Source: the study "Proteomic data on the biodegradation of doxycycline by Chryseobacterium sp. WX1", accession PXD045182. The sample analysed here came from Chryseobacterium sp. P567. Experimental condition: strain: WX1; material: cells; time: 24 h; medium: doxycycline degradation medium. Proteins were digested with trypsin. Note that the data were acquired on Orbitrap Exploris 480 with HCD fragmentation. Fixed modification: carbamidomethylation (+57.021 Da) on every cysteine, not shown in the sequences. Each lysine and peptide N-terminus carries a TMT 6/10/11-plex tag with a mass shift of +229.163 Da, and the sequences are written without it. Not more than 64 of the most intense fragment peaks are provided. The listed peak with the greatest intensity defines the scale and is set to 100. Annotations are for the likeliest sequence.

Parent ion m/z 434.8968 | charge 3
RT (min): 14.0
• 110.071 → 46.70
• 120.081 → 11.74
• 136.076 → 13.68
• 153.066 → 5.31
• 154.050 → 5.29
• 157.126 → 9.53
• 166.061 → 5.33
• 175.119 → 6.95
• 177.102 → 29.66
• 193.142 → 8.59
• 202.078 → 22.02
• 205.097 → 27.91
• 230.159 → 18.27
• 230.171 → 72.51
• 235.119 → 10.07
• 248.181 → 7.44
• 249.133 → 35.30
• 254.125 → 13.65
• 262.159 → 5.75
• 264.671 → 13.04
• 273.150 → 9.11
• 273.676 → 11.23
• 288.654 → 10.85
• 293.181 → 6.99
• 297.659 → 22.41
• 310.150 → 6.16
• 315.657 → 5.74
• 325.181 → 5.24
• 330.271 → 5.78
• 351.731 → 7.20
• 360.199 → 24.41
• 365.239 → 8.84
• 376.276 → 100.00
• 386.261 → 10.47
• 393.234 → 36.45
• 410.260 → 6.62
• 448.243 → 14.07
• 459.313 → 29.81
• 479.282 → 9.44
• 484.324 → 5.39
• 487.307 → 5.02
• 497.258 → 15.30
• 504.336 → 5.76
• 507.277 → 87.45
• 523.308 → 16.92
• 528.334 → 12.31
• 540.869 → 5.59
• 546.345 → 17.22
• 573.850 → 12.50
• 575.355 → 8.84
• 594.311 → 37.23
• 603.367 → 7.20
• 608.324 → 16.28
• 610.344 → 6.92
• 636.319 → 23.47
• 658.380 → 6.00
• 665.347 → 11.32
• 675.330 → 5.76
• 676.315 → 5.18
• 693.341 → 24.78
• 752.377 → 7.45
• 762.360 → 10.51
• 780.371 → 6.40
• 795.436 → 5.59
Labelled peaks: {"y1": 376.28, "y2": 523.31, "y2(2+)": 262.16, "y3": 610.34, "b1": 393.23, "b2": 507.28, "b3": 636.32, "b4": 693.34, "b5": 780.37, "y2-64": 459.31, "y2-64(2+)": 230.16, "y3-64": 546.35, "y4-64": 603.37, "y4-18(2+)": 325.18, "b4-18": 675.33, "b4-17": 676.32, "b5-18": 762.36, "a1": 365.24, "a2": 479.28, "a3": 608.32, "a4": 665.35, "a5": 752.38, "imm Y": 136.08, "cleaved tag": 230.17}
Peptide matches:
  YNEGSM[Oxidation]K (0.99)
Precursor mass error: -0.4 ppm
Intensity explained: 51%
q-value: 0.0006
Measured neutral mass: 1301.669 Da
Residues whose order the peaks leave open: none